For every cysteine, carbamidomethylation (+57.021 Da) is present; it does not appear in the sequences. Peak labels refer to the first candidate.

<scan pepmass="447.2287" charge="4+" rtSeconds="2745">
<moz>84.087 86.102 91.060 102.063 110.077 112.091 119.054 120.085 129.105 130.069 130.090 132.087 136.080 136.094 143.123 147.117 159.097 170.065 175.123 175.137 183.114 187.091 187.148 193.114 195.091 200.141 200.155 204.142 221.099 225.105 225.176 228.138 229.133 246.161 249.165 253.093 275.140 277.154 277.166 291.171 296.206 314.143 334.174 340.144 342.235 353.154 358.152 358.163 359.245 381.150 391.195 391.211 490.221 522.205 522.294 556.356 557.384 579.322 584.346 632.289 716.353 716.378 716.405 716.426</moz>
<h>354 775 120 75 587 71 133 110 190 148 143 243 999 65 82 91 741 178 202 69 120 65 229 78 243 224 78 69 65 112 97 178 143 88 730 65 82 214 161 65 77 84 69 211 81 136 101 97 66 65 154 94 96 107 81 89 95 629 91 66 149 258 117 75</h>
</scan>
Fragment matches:
a1+ 136.080
y1+ 175.123
y2-NH3+ 229.133
y2+ 246.161
a2+ 249.165
b2+ 277.154
internal GYI 334.174
internal HGY 358.152
y3+ 359.245
internal GADH 381.150
b3+ 391.195
y4+ 522.294
y5+ 579.322
y6+ 716.378
Ranking:
1. YINIWGADHHGYIAR, probability 0.99
Modified residues: none
Precursor error: +6.2 ppm
Share of listed intensity explained: 33%
Bonds covered: 8 of 14
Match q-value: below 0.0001
Protein: Arginine--tRNA ligase (argS, P56128)
Residues: 321-335
Organism: Helicobacter pylori

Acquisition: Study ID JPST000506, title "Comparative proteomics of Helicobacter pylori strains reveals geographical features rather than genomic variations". Conditions of this sample: organism: Helicobacter pylori. Digestion enzyme: trypsin.